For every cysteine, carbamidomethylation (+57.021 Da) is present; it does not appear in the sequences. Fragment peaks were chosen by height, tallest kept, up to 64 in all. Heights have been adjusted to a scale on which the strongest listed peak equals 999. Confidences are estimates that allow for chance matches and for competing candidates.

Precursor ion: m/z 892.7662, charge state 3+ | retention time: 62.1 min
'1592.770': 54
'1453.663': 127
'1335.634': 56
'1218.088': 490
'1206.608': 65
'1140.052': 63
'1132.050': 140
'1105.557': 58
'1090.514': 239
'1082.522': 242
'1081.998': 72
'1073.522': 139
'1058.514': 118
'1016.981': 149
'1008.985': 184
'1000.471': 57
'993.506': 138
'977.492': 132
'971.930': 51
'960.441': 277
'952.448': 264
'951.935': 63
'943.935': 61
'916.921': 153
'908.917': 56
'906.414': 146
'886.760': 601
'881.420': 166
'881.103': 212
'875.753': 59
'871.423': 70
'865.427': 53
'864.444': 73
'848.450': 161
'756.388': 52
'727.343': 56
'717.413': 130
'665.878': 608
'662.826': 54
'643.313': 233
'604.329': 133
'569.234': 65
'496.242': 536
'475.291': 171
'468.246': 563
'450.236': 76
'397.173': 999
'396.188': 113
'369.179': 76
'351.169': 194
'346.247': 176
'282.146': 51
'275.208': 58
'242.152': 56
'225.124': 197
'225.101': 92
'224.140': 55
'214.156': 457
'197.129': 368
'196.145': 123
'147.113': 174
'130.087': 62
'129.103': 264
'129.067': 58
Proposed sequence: QIGDVFISHSQEETQEMLEEAKK (firm, 99%)
Modifications: none
Chemical formula: C114H182N30O42S
Theoretical neutral mass: 2675.2749 Da
Precursor mass error: +0.7 ppm
Cleavages seen: 18 of 22
Precursor neutral mass: 2675.277 Da
Order not fixed by the main ion series: Q1-I2, G3-D4, H9-S10, Q11-E12
Peaks accounted for:
'1592.770': 54 y13
'1453.663': 127 b13-NH3
'1335.634': 56 y11
'1218.088': 490 y21 2+
'1206.608': 65 y10
'1140.052': 63 unknown
'1132.050': 140 y19 2+
'1105.557': 58 y9
'1090.514': 239 unknown
'1082.522': 242 y18 2+
'1081.998': 72 unknown
'1073.522': 139 y18-H2O 2+
'1058.514': 118 unknown
'1016.981': 149 unknown
'1008.985': 184 y17 2+
'1000.471': 57 y17-NH3 2+
'993.506': 138 unknown
'977.492': 132 y8
'971.930': 51 b17-NH3 2+
'960.441': 277 unknown
'952.448': 264 y16 2+
'951.935': 63 unknown
'943.935': 61 y16-NH3 2+
'916.921': 153 unknown
'908.917': 56 y15 2+
'906.414': 146 b16-NH3 2+
'886.760': 601 parent-H2O 3+
'881.420': 166 unknown
'881.103': 212 unknown
'875.753': 59 unknown
'871.423': 70 unknown
'865.427': 53 unknown
'864.444': 73 unknown
'848.450': 161 y7
'756.388': 52 b7-NH3
'727.343': 56 b13-NH3 2+
'717.413': 130 y6
'665.878': 608 unknown
'662.826': 54 unknown
'643.313': 233 b6-NH3
'604.329': 133 y5
'569.234': 65 unknown
'496.242': 536 b5-NH3
'475.291': 171 y4
'468.246': 563 unknown
'450.236': 76 unknown
'397.173': 999 b4-NH3
'396.188': 113 b4-H2O
'369.179': 76 unknown
'351.169': 194 unknown
'346.247': 176 y3
'282.146': 51 b3-NH3
'275.208': 58 y2
'242.152': 56 b2
'225.124': 197 b2-NH3
'225.101': 92 internal SH
'224.140': 55 b2-H2O
'214.156': 457 a2
'197.129': 368 unknown
'196.145': 123 unknown
'147.113': 174 y1
'130.087': 62 y1-NH3
'129.103': 264 y1-H2O
'129.067': 58 unknown

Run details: The origin of the sample is Homo sapiens. Fragmentation type: HCD.